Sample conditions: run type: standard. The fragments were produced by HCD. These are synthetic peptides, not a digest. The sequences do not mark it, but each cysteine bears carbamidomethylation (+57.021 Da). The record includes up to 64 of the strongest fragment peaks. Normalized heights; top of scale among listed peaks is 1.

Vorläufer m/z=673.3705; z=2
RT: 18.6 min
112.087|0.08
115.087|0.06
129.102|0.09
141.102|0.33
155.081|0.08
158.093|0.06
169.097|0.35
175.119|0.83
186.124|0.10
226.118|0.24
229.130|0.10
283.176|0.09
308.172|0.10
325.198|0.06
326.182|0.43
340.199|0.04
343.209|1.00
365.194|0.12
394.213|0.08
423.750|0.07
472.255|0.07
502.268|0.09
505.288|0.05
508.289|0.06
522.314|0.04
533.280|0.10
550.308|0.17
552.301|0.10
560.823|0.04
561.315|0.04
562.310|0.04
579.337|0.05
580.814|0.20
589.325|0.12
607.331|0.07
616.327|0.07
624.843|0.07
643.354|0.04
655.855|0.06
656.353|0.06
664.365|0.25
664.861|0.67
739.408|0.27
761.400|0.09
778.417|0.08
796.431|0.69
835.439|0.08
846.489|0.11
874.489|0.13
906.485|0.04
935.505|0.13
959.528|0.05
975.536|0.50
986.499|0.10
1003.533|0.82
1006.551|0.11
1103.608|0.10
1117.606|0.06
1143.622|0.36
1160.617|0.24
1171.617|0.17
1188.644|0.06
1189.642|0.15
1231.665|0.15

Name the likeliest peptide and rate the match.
{"PAGPARGPGLEPAR": "99%"}

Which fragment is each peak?
imm R-NH3 112.09 | a2 141.10 | int(GP) 155.08 | y1-NH3 158.09 | b2 169.10 | y1 175.12 | b3 226.12 | y2-NH3 229.13 | y3-H2O 325.20 | y3-NH3 326.18 | y3 343.21 | b5 394.21 | y4 472.26 | b11^2+ 502.27 | a6 522.31 | b6-NH3 533.28 | b6 550.31 | y11-NH3^2+ 552.30 | a7 579.34 | y12-NH3^2+ 580.81 | y12^2+ 589.33 | b7 607.33 | y13-NH3^2+ 616.33 | y13^2+ 624.84 | parent-H2O^2+ 664.37 | parent-NH3^2+ 664.86 | y7 739.41 | b9 761.40 | y8-H2O 778.42 | y8 796.43 | a10 846.49 | b10 874.49 | y9-NH3 935.51 | a11 975.54 | b11-NH3 986.50 | b11 1003.53 | y10-NH3 1006.55 | a13 1143.62 | y12-NH3 1160.62 | b13 1171.62 | y13-NH3 1231.67

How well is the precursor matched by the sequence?
Expected m/z 673.3704; deviation +0.2 ppm.

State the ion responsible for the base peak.
The ion at m/z 343.209 is y3, corresponding to the last 3 residues (PAR), charge 1+.

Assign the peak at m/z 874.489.
You are looking at b10 at m/z 874.489, which corresponds to the first 10 residues (PAGPARGPGL), charge 1+.